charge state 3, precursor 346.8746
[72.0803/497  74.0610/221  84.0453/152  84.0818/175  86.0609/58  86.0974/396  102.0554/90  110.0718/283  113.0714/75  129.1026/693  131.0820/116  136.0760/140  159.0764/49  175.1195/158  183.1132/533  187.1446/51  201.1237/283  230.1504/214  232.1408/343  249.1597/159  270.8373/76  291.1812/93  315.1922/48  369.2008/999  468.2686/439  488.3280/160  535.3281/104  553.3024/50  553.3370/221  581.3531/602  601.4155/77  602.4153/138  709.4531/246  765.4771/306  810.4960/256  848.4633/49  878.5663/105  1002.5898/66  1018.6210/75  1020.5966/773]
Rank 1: EVTKLVHGR, probability 99%
Formula: C45H79N15O13
Error: +3.6 ppm
Explained intensity: 60%
Cleavages seen: 7 of 8
Neutral mass: 1037.602 Da
Order taken from the database: E1-V2
Peak labels: 72.0803 -> imm. V, 74.0610 -> imm. T, 84.0453 -> imm. E-18, 84.0818 -> imm. K-17, 86.0974 -> imm. L/I, 102.0554 -> a1, 110.0718 -> imm. H, 175.1195 -> y1, 201.1237 -> a2, 230.1504 -> int(TK), 232.1408 -> y2, 270.8373 -> y7^3+, 291.1812 -> y5^2+, 369.2008 -> y3, 468.2686 -> y4, 553.3370 -> b5-18, 581.3531 -> y5, 709.4531 -> y6, 810.4960 -> y7

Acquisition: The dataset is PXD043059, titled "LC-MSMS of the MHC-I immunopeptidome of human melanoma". The biological material was derived from Homo sapiens. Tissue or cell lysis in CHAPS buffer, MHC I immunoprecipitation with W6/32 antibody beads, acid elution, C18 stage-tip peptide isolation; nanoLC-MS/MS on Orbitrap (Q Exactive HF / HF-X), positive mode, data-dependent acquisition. The spectra come from peptides that were not subjected to protease digestion.